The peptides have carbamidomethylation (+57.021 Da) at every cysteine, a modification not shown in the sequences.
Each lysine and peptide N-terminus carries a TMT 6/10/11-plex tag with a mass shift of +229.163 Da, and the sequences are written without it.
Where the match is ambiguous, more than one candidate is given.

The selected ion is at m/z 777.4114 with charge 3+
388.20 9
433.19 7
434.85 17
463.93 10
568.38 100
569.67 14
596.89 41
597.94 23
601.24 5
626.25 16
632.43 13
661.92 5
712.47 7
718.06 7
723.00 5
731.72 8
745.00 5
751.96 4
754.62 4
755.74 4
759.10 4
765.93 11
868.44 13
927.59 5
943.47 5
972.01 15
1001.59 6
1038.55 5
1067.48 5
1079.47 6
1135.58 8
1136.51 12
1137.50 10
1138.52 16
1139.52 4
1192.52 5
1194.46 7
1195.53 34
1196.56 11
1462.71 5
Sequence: VGPP(+15.99)GSNGNP(+15.99)GPP(+15.99)GPPGPSGK
Estimated confidence: long shot, 25%
Not ruled out: VGP(+15.99)P(+15.99)GSNGNPGPP(+15.99)GPPGPSGK [long shot, 10%]
Peak annotations for the leading candidate:
ion	m/z
y2 +GK	433.19
y7	868.44
y7²⁺	434.85
y9 +P(+15.99)G	1038.55
y10 +P	1135.58
y10²⁺	568.38
y11 +G	1192.52
y11²⁺	596.89
y20²⁺	1001.59
b10	1138.52
b10²⁺	569.67
b11 +G	1195.53
b14 +PP(+15.99)G	1462.71
b14²⁺	731.72
b14-H2O²⁺	723.00
b10 iso1	1139.52
b11 iso1	1196.56

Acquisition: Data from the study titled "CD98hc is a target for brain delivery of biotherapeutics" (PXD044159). Organism of origin: Homo sapiens. The enzyme used for digestion was trypsin. Mass spectrometer Orbitrap Fusion, fragmentation CID. Fragment tolerance: 0.5 m/z.